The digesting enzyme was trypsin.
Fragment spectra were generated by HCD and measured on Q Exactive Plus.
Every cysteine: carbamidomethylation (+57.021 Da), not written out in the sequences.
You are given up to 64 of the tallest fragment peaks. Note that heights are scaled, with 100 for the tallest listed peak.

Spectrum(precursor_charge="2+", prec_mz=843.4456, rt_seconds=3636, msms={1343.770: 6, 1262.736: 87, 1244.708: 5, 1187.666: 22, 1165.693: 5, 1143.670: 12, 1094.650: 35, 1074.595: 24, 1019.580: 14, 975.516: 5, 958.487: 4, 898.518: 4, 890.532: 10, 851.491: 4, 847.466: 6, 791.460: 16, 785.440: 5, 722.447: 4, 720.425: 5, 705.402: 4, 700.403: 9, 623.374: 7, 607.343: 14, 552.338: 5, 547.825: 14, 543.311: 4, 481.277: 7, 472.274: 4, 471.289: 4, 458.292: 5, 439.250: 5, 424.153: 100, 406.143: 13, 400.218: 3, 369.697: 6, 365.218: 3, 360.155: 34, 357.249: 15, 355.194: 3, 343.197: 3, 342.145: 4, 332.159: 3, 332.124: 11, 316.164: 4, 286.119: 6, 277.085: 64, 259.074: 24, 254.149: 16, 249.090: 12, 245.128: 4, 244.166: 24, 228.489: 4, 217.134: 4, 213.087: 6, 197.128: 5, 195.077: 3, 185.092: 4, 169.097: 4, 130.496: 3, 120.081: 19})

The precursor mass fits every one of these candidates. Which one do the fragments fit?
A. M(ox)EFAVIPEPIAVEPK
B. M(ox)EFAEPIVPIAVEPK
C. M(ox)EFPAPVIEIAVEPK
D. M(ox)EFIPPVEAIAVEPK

C. Count the b and y ions that match: 7 for A, 7 for B, 12 for C and 7 for D.

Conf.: 99%
Marked peaks: 244.166 (y(2)+); 472.274 (y(4)+); 543.311 (y(5)+); 785.440 (y(7)+); 898.518 (y(8)+); 1094.650 (y(10)+); 547.825 (y(10)++); 1165.693 (y(11)+); 1262.736 (y(12)+); 705.402 (y(13)++); 277.085 (b(2)+); 424.153 (b(3)+); 355.194 (y(3)-H2O+); 1244.708 (y(12)-H2O+); 213.087 (b(2)-CH4SO+); 259.074 (b(2)-H2O+); 360.155 (b(3)-CH4SO+); 406.143 (b(3)-H2O+); 249.090 (a(2)+); 169.097 (int PA); 197.128 (int PV); 217.134 (int FP-CO); 245.128 (int FP); 316.164 (int FPA); 365.218 (int PAPV); 552.338 (int PVIEI); 607.343 (int PAPVIE); 623.374 (int PVIEIA); 120.081 (Imm-F)
Likely also present: GTLAGVIVQFGGQTPLK [z=2] - 343.197 (b(4)+); 357.249 (y(3)+); 400.218 (b(5)+); 700.403 (y(7)+); 847.466 (y(8)+); 1074.595 (y(10)+); 1343.770 (y(13)+)